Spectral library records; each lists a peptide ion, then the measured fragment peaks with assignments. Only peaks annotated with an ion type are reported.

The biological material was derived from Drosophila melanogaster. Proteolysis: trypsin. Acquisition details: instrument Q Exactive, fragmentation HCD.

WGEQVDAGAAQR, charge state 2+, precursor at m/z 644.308
101.071; 50 "imm. Q"
102.055; 28 "imm. E"
159.092; 95 "imm. W"
175.119; 60 "y(1)"
357.177; 18 "internal EQV"
373.150; 28 "b(3)"
484.181; 18 "b(4)-17"
502.273; 41 "y(5)"
573.310; 75 "y(6)"
688.337; 100 "y(7)"
787.406; 55 "y(8)"
915.464; 29 "y(9)"
1101.527; 44 "y(11)"
Probability correct: 0.99

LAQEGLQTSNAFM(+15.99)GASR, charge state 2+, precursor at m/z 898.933
101.071; 100 "imm. Q"
157.133; 27 "a(2)"
175.119; 30 "y(1)"
185.128; 35 "b(2)"
262.150; 30 "y(2)"
300.154; 20 "internal EGL"
313.186; 46 "b(3)"
315.129; 27 "internal QEG"
329.145; 18 "internal AQE"
390.208; 43 "y(4)"
428.213; 19 "internal QEGL"
499.251; 20 "b(5)"
537.243; 26 "y(5)"
620.315; 19 "y(6)-64"
684.312; 26 "y(6)"
691.352; 18 "y(7)-64"
755.349; 20 "y(7)"
805.391; 23 "y(8)-64"
869.392; 20 "y(8)"
892.427; 39 "y(9)-64"
956.424; 50 "y(9)"
993.473; 76 "y(10)-64"
1057.470; 77 "y(10)"
1121.532; 64 "y(11)-64"
1185.530; 46 "y(11)"
1291.635; 44 "y(13)-64"
1355.637; 34 "y(13)"
1420.673; 23 "y(14)-64"
Probability correct: 0.99

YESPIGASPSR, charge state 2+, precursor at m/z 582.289
102.055; 12 "imm. E"
136.076; 100 "imm. Y"
157.097; 14 "internal SP-28"
159.076; 9 "internal AS"
175.119; 27 "y(1)"
183.149; 27 "internal PI-28"
185.092; 16 "internal SP"
211.144; 10 "internal PI"
265.118; 48 "a(2)"
293.113; 34 "b(2)"
359.203; 10 "y(3)"
392.719; 22 "y(8)^2+"
427.232; 7 "y(9)-18^2+"
446.232; 14 "y(4)"
517.268; 17 "y(5)"
574.294; 85 "y(6)"
687.378; 29 "y(7)"
784.430; 42 "y(8)"
871.462; 45 "y(9)"
Probability correct: 0.99

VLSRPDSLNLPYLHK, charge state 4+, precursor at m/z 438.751
110.072; 100 "imm. H"
129.102; 45 "y(1)-18"
130.086; 17 "y(1)-17"
136.076; 30 "imm. Y"
147.113; 26 "y(1)"
185.165; 49 "a(2)"
266.161; 25 "y(2)-18"
284.172; 40 "y(2)"
329.190; 21 "y(5)^2+"
397.256; 13 "y(3)"
560.321; 17 "y(4)"
657.372; 67 "y(5)"
755.405; 13 "b(7)"
868.486; 13 "b(8)"
Probability correct: 0.99